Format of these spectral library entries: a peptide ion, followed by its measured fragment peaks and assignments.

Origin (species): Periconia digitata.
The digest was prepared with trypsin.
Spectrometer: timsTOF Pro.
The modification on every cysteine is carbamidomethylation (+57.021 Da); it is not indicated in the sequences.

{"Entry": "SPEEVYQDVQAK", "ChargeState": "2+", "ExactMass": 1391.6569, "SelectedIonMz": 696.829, "data": [[314.130, 3, "b3"], [356.140, 1], [425.159, 1, "b4-18"], [443.172, 11, "b4"], [445.269, 3, "y4"], [456.238, 1], [506.219, 1, "internal-VYQD"], [514.245, 4, "a5"], [524.231, 1, "b5-18"], [542.240, 10, "b5"], [560.298, 5, "y5"], [594.799, 2], [603.804, 1], [609.777, 1], [623.776, 1], [634.275, 1], [644.320, 4, "y11-18^2"], [670.333, 1], [677.303, 2], [687.835, 3, "precursor-18^2"], [688.358, 10, "y6"], [688.824, 1], [705.314, 10, "b6"], [720.412, 1], [746.311, 2], [815.346, 1, "b7-18"], [851.421, 33, "y7"], [948.392, 6, "b8"], [949.420, 1], [950.490, 18, "y8"], [1029.449, 1, "b9-18"], [1048.482, 2], [1079.532, 13, "y9"], [1171.539, 1], [1208.574, 9, "y10"], [1289.594, 2], [1305.625, 18, "y11"], [1356.613, 2], [1392.654, 100, "precursor"]]}
Confidence in the match: almost certain

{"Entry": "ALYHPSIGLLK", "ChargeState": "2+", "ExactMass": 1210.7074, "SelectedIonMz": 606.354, "data": [[175.655, 4], [212.143, 3], [242.180, 4], [273.140, 4], [284.097, 3], [430.298, 2, "y4"], [450.268, 4], [458.254, 5], [459.379, 1], [477.265, 4], [485.231, 8], [510.751, 4], [609.017, 3], [630.416, 11, "y6"], [639.311, 6], [718.417, 3], [727.472, 85, "y7"], [727.605, 1], [727.733, 1], [728.462, 14], [733.340, 5], [839.435, 10, "b8"], [853.488, 5], [864.521, 16, "y8"], [924.527, 9, "a9"], [935.560, 3], [938.569, 3], [952.521, 8, "b9"], [955.981, 2], [1027.589, 6, "y9"], [1065.613, 7, "b10"], [1211.709, 100, "precursor"]]}
Confidence in the match: almost certain

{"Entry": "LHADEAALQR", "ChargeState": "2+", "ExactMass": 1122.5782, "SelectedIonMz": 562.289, "data": [[165.019, 6], [186.092, 5], [191.334, 6], [303.132, 6], [310.177, 6], [322.186, 6, "b3"], [327.132, 6], [344.146, 8], [375.211, 7], [404.702, 10], [410.202, 10], [431.208, 5], [433.692, 8], [438.175, 6], [453.168, 10, "internal-HADE"], [454.718, 10], [456.152, 8], [457.727, 9], [460.232, 5], [462.702, 5], [476.738, 8], [482.210, 7], [495.254, 7], [500.629, 9], [505.749, 57, "y9^2"], [512.225, 5], [512.735, 6], [514.251, 5], [522.235, 6], [531.262, 9], [532.193, 6], [536.277, 8], [540.729, 6], [541.283, 11], [542.197, 13], [552.740, 10], [553.290, 14, "precursor-18^2"], [558.340, 10, "y5"], [597.300, 8], [615.239, 6], [618.323, 8], [630.306, 8], [643.301, 8], [649.309, 5], [661.312, 7], [662.225, 8], [664.317, 8], [666.315, 8], [670.329, 7], [672.323, 8], [687.375, 17, "y6"], [690.352, 5], [692.349, 8], [693.286, 15], [694.300, 5], [695.181, 5], [699.443, 4], [708.326, 10, "b7"], [714.321, 11], [735.286, 7], [745.347, 6], [747.265, 7], [749.311, 5], [759.355, 8], [760.365, 48], [762.314, 5], [763.374, 28], [768.343, 11], [770.354, 8], [776.255, 7], [795.365, 31], [802.410, 35, "y7"], [803.397, 15, "b8-18"], [804.297, 5], [805.349, 5], [812.385, 7], [818.376, 8], [821.403, 9, "b8"], [825.409, 20], [828.349, 7], [828.463, 10], [831.435, 5], [833.413, 31], [843.438, 5], [847.406, 34], [855.434, 5, "y8-18"], [864.316, 5], [873.438, 71, "y8"], [878.329, 9], [879.405, 10], [883.372, 6], [897.448, 6], [914.491, 12], [923.415, 58], [930.453, 20], [961.447, 9], [978.434, 11], [1024.471, 5], [1065.322, 14], [1124.545, 100]]}
Confidence in the match: almost certain

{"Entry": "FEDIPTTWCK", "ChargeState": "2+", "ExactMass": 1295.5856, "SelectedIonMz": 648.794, "data": [[249.122, 3, "a2"], [277.115, 1, "b2"], [282.140, 1], [307.138, 1, "y2"], [328.115, 2], [392.142, 40, "b3"], [397.187, 1], [406.197, 2], [414.162, 2], [424.189, 1], [477.232, 13, "a4"], [487.226, 2, "b4-18"], [493.229, 2, "y3"], [505.225, 10, "b4"], [510.231, 2], [510.326, 1], [513.244, 2], [518.681, 3], [530.164, 1], [531.281, 3], [532.180, 1], [537.229, 1], [547.681, 2], [574.192, 2], [584.285, 2], [590.230, 2], [594.264, 6, "y4"], [597.326, 1], [599.274, 1], [600.202, 3], [609.222, 3], [617.250, 4], [618.314, 8], [625.262, 2], [630.339, 3], [632.273, 3], [640.837, 2], [646.264, 2, "internal-PTTWC"], [669.278, 2], [677.301, 2, "y5-18"], [683.966, 1], [687.361, 1], [689.231, 1], [695.319, 5, "y5"], [704.296, 3], [705.779, 4], [714.300, 1], [731.397, 2], [737.318, 1], [747.209, 1], [747.370, 2], [751.796, 1], [757.381, 2], [761.396, 9], [764.335, 1], [774.353, 7, "y6-18"], [777.332, 1], [783.338, 2], [789.393, 3], [791.415, 1], [792.368, 100, "y6"], [794.133, 2], [795.360, 3], [801.356, 2], [808.237, 1], [856.454, 2], [877.368, 1], [884.381, 1], [888.457, 2], [892.433, 12], [903.467, 2], [905.457, 7, "y7"], [911.553, 2], [914.421, 2], [921.392, 2], [945.898, 1], [963.531, 1], [980.400, 2], [1003.477, 3], [1020.483, 31, "y8"], [1033.402, 7], [1051.429, 4], [1054.479, 2], [1076.342, 1], [1083.594, 1], [1088.580, 2], [1134.469, 1], [1145.442, 3], [1149.512, 4, "y9"], [1184.532, 1], [1260.464, 4], [1278.505, 14], [1279.664, 5], [1297.572, 18], [1299.654, 3], [1309.508, 5], [1781.724, 2], [2157.745, 1]]}
Confidence in the match: almost certain

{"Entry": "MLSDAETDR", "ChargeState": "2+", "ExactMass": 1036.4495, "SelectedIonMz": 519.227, "data": [[218.134, 1], [370.680, 2], [391.193, 2, "y3"], [433.256, 2], [591.266, 17, "y5"], [643.310, 3], [706.294, 20, "y6"], [716.280, 1], [725.344, 1], [740.365, 5], [762.373, 1], [775.318, 5, "y7-18"], [793.327, 100, "y7"], [803.313, 2], [809.397, 2], [854.389, 5], [861.431, 1], [888.393, 4, "y8-18"], [906.412, 24, "y8"], [916.396, 1], [1019.430, 2]]}
Confidence in the match: almost certain

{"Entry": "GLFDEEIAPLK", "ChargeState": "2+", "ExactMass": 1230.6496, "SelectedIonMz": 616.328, "data": [[231.095, 2], [245.084, 3], [261.172, 3], [274.158, 2], [300.171, 2, "b3-18"], [354.157, 2], [356.214, 3], [357.242, 24, "y3"], [374.117, 4, "internal-DEE"], [392.151, 2], [404.164, 3], [411.189, 2], [418.168, 2], [428.280, 21, "y4"], [449.181, 3], [454.240, 1], [473.256, 3], [487.211, 1], [499.210, 1], [514.280, 1], [521.186, 7, "internal-FDEE"], [522.264, 5, "y9-18^2"], [531.277, 9, "y9^2"], [531.778, 12], [541.364, 14, "y5"], [544.233, 3, "b5-18"], [558.252, 2], [562.272, 2], [578.815, 2, "y10-18^2"], [587.811, 1, "y10^2"], [588.260, 5], [594.309, 8], [606.730, 1], [623.291, 1], [628.272, 1], [634.267, 1], [635.342, 2], [652.391, 5, "y6-18"], [655.267, 1], [670.409, 37, "y6"], [672.416, 4], [674.276, 2], [680.353, 1], [684.344, 3], [691.285, 8, "b6"], [692.395, 2], [702.382, 3], [705.303, 8], [711.323, 2], [717.377, 1], [730.349, 2], [748.395, 2], [755.380, 2], [762.332, 4], [763.320, 2], [767.362, 1], [768.285, 1], [772.401, 2], [773.405, 4], [774.400, 9], [776.391, 3], [781.434, 4, "y7-18"], [783.432, 1], [785.280, 4], [789.073, 2], [799.451, 54, "y7"], [804.369, 9, "b7"], [812.452, 5], [825.437, 1], [829.391, 3], [843.454, 2], [848.409, 3], [857.419, 2], [867.400, 2], [875.421, 8, "b8"], [876.516, 1], [889.549, 1], [896.460, 2, "y8-18"], [898.476, 2], [901.438, 3], [903.429, 8], [914.478, 100, "y8"], [924.470, 3], [926.476, 1], [939.531, 1], [943.494, 3], [947.482, 2], [953.497, 4], [998.512, 3], [1008.483, 2], [1011.501, 1], [1015.524, 4], [1016.523, 21], [1044.540, 1], [1048.542, 1], [1061.543, 80, "y9"], [1071.513, 3], [1213.630, 22], [1215.669, 2], [1231.632, 9]]}
Confidence in the match: almost certain